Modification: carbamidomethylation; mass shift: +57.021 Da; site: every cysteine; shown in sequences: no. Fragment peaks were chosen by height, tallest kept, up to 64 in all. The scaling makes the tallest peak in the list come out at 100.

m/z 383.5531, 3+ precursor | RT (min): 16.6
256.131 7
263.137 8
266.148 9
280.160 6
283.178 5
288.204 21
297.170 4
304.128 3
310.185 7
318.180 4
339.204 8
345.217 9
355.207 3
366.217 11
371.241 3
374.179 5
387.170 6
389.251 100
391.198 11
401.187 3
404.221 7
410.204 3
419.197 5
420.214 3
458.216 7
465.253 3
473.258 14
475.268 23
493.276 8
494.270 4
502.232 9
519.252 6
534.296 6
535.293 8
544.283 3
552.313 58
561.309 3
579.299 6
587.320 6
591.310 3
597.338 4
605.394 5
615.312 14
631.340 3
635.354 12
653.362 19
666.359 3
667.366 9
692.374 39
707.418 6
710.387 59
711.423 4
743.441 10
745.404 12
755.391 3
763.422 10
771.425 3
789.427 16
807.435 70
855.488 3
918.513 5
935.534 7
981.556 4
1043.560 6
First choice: NVKPGTYTIR
Posterior probability: 0.99
Not ruled out: none found
Molecular formula: C51H85N15O15; Cleavages seen: 7 of 9; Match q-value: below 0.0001; From protein: Iron complex outermembrane recepter protein (SAMN05444388_11291, A0A1M5TY00); Observed mass: 1147.637 Da; Residues the ladder does not order: N1-V2, I9-R10
Interpreted peaks:
256.131  internal PGT
283.178  internal KPG
288.204  y2
318.180  y5-H2O++
371.241  y3-H2O
389.251  y3
404.221  y7++
534.296  y4-H2O
535.293  y4-NH3
552.313  y4
597.338  b6
635.354  y5-H2O
653.362  y5
692.374  y6-H2O
710.387  y6
789.427  y7-H2O
807.435  y7
918.513  y8-NH3
935.534  y8

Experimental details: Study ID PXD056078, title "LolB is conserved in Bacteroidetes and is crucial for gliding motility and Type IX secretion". Taxon: Flavobacterium johnsoniae. Digested with trypsin. The data come from timsTOF Pro.